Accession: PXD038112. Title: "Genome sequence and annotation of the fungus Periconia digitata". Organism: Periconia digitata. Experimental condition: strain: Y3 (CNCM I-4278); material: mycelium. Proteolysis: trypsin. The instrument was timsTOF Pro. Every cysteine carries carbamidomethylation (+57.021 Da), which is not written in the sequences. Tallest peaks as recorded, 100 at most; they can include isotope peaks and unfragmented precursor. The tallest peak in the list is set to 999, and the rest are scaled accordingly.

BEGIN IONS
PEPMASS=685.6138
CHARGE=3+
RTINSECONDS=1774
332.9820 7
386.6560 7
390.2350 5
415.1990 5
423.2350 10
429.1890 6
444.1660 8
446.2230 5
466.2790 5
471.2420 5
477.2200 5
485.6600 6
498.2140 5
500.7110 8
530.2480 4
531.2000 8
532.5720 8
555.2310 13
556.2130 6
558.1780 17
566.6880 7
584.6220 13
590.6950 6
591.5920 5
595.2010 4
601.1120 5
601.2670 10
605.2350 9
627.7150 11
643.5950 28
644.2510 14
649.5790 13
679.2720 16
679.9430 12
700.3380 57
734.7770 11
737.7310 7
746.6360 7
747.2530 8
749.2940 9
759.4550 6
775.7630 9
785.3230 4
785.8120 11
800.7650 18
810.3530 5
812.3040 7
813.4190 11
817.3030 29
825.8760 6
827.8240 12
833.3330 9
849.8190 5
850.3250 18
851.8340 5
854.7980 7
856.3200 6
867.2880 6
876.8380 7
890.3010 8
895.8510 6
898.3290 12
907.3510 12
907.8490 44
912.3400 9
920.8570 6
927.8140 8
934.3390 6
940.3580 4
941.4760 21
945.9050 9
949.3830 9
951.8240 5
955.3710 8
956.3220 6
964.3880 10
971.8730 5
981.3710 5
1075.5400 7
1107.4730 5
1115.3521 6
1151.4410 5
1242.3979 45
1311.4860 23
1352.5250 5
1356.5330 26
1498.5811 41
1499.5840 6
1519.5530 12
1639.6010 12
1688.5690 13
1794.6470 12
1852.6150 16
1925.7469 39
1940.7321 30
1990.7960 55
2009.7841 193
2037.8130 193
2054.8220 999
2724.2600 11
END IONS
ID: GAIDEASTSDNQLYNTFR, carrying an iron(III) ion in place of three protons (+52.911 Da) at an undetermined site
Chance of being right: 40%
Other contenders: other 60%
Identified fragments:
423.2350,y3
700.3380,y5
813.4190,y6
941.4760,y7
471.2420,y7++
1498.5811,y12
849.8190,y14++
907.3510,y15++
1242.3979,b12
898.3290,y15-H2O++
955.3710,y16-NH3++
679.9430,precursor-NH3+++
2054.8220,precursor
1499.5840,y12 iso1